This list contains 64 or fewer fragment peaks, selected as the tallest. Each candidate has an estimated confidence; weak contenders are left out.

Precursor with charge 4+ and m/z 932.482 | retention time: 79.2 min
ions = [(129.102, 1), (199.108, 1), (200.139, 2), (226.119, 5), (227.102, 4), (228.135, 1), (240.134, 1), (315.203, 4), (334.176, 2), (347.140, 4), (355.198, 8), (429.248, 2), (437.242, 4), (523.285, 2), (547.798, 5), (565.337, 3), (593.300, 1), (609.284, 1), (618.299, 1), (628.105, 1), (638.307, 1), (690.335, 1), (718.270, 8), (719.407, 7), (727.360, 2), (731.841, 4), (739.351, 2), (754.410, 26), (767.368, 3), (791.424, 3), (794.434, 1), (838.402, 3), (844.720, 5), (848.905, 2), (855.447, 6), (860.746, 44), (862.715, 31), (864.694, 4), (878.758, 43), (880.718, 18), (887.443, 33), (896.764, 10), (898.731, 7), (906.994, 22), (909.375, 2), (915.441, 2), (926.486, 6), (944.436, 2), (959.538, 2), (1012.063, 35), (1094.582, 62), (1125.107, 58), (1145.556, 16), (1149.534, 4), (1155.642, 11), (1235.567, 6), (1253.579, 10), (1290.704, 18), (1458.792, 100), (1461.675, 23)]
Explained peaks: y15 (1458.792); y11 (1094.582); y22++ (1125.107); y20++ (1012.063); y7 (754.410); b14-NH3 (1461.675); y18++ (906.994); y13 (1290.704); b12 (1253.579); internal PEK (355.198); y9 (926.486); y8 (855.447); b12-H2O (1235.567); y11++ (547.798); internal PQ (226.119); internal PEPL (437.242); y3 (315.203); internal PE (227.102); b11-NH3 (1149.534); internal PLPEK (565.337); y4 (429.248); a2 (200.139); b9-H2O (944.436); internal PEKPA (523.285); b12-H2O++ (618.299); internal TP (199.108); internal PAA (240.134); b2 (228.135); y1-H2O (129.102)
Match: QVASEM[Oxidation]KTAFGSPQPEPLPEKPAPVPAATPEVNPAK - 0.90
Elemental formula: C166H264N42O53S
Intensity explained: 60%
Cleavages seen: 13 of 35
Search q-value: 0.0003
Organism: Chlamydomonas reinhardtii
Observed mass: 3725.899 Da
Residues the ladder does not order: Q1-V2, A3-S12, P13-Q14, P15-E16, P17-L18, P19-K21, P22-A23, P24-V25, P26-A27, P30-V32, P34-K36

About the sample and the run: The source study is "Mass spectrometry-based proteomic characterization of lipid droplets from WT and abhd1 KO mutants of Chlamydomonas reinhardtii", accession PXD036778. The sample was obtained from Chlamydomonas reinhardtii. Sample details: material: isolated lipid droplets; treatment: nitrogen starvation; genotype: abhd1-1 knockout. Proteins were cut into peptides with trypsin. Acquisition instrument: Q Exactive HF.